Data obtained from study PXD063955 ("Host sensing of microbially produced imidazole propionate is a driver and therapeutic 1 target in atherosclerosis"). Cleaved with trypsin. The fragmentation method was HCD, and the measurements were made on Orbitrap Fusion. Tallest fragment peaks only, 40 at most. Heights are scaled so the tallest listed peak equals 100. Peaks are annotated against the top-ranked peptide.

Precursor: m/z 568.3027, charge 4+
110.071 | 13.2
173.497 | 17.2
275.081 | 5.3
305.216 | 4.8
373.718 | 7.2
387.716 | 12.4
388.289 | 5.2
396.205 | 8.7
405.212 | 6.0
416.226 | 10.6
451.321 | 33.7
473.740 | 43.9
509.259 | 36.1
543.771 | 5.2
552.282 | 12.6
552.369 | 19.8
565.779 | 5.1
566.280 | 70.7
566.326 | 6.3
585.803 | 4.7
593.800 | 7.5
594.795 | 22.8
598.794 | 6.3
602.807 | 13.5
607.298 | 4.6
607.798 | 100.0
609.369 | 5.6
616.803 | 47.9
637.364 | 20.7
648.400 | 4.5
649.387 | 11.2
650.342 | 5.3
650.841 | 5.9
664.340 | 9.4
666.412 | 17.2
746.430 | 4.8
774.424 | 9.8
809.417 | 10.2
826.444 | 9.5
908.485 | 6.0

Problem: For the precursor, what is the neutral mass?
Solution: It is 2269.182 Da, since (m/z − 1.00728) × 4 gives that value.

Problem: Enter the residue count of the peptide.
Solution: Residue count: 15.

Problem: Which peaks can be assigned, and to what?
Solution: imm H at 110.071; int(C[+57.0215]N) at 275.081; intact tag at 305.216; b4^2 at 387.716; y4-NH3^2 at 405.212; b5^2 at 416.226; y1 at 451.321; b6^2 at 473.740; b7^2 at 509.259; y2 at 552.369; b8^2 at 566.280; b2 at 566.326; b9-H2O^2 at 607.798; a3 at 609.369; b9^2 at 616.803; b3 at 637.364; y3-H2O at 648.400; y3-NH3 at 649.387; b10-H2O^2 at 664.340; y3 at 666.412; a4 at 746.430; b4 at 774.424; y4-NH3 at 809.417; y4 at 826.444; y5-NH3 at 908.485

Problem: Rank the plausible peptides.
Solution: [+304.2071]-FNAHGDANTIVC[+57.0215]NTK[+304.2071]
P(correct): 0.99
Runners-up: nothing close

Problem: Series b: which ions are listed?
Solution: b2, b3, b4, b5, b6, b7, b8 and b9.